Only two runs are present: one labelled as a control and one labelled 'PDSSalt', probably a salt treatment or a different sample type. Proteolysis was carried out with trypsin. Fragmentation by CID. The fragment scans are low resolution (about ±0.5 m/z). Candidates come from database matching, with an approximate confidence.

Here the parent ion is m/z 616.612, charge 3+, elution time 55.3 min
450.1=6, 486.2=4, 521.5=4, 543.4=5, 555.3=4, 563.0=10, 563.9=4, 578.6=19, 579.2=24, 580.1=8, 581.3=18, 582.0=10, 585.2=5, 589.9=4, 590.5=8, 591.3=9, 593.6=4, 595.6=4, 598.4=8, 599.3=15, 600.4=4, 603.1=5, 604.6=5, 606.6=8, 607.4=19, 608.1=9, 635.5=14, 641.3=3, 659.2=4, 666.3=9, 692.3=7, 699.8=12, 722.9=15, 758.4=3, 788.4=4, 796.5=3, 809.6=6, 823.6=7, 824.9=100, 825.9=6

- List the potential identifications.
  DPPREEVFDAIEDC(cam)R (secure)

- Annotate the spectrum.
  450.1: y3 +DC(cam)R
579.2: y4 +E
692.3: y5 +I
563.0: y9 2+
543.4: b9 2+
635.5: b11 2+ +AI
699.8: b12 2+ +E
578.6: y14 3+ or b10 2+
580.1: y4 13C

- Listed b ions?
  b9, b11 and b12.